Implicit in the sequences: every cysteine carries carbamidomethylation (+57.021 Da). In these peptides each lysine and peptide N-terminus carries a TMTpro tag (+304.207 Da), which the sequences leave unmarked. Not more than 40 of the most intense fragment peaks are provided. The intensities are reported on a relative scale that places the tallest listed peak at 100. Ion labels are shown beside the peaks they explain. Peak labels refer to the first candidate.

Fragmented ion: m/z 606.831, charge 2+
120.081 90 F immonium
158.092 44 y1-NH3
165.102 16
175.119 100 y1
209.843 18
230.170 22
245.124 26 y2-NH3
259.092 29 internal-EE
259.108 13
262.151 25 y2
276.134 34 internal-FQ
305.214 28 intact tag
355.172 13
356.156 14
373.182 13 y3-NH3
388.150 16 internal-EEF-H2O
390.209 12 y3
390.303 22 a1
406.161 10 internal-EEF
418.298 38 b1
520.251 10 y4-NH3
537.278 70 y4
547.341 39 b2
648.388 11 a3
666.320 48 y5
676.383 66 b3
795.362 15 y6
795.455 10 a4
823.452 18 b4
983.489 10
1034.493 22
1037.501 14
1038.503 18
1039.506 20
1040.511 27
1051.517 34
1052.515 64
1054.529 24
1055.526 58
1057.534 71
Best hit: IEEFQSR
Estimated confidence: confident, 99%
Could also be: none
Chemical formula: C47[13C]7H86N12[15N]2O17; Matched intensity: 63%; Backbone bonds with an ion: 6 of 6; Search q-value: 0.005; Taxon: Rattus norvegicus; Neutral mass: 1211.647 Da; Residues the ladder does not order: none

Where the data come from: Species of origin: Rattus norvegicus. The sample: strain: Wistar (RjHan:WI), male; material: liver; fraction: 2. The digesting enzyme was trypsin. The instrument was Q Exactive HF, and the fragmentation method was HCD.